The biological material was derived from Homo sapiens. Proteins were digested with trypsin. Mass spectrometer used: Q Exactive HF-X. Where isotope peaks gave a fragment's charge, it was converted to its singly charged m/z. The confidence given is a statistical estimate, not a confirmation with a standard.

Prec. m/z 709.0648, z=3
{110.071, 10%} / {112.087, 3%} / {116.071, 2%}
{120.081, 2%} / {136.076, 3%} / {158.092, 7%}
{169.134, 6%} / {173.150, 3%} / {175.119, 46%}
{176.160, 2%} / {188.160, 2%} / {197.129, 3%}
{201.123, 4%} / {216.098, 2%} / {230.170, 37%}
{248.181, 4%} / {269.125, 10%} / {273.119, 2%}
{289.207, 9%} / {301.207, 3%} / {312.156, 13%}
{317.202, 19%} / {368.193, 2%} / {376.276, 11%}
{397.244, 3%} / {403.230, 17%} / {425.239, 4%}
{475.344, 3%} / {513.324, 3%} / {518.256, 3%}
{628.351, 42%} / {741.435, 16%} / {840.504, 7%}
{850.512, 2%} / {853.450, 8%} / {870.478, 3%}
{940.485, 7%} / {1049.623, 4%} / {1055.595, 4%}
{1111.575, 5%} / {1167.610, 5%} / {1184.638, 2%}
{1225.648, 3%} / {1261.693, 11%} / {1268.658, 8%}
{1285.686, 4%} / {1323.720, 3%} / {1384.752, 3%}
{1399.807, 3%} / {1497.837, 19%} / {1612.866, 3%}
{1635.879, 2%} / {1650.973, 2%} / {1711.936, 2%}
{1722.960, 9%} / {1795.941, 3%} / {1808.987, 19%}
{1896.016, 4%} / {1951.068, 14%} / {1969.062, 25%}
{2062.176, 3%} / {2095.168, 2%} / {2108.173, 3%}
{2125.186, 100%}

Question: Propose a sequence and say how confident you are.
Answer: [+229.1629]-SPVDIVTGGISPVRDLDR
Match confidence: firm
Lower-ranked matches: n/a

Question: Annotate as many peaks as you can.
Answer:
m/z 112.087: imm(R-NH3)
m/z 158.092: y1-NH3
m/z 169.134: int. PV-CO
m/z 175.119: y1
m/z 197.129: int. PV
m/z 201.123: int. VT
m/z 216.098: int. TGG
m/z 230.170: tag ion
m/z 273.119: y2-NH3
m/z 289.207: a1
m/z 312.156: int. PVD
m/z 317.202: b1
m/z 397.244: int. ISPV
m/z 403.230: y3
m/z 425.239: int. PVDI
m/z 513.324: b3
m/z 518.256: y4
m/z 628.351: b4
m/z 741.435: b5
m/z 840.504: b6
m/z 853.450: y7-NH3
m/z 870.478: y7
m/z 940.485: y8-NH3
m/z 1055.595: b9
m/z 1167.610: y11-NH3
m/z 1184.638: y11
m/z 1268.658: y12-NH3
m/z 1285.686: y12
m/z 1384.752: y13
m/z 1497.837: y14
m/z 1612.866: y15
m/z 1711.936: y16
m/z 1722.960: b15
m/z 1808.987: y17
m/z 1951.068: b17
m/z 2125.186: precursor

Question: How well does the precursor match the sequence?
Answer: The theoretical value, m/z 709.0653, yields a relative error of -0.8 ppm.

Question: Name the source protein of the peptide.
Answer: Lipopolysaccharide-responsive and beige-like anchor protein (LRBA, P50851), residues 1488 to 1505.

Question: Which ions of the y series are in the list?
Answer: y1, y3, y4, y7, y11, y12, y13, y14, y15, y16 and y17.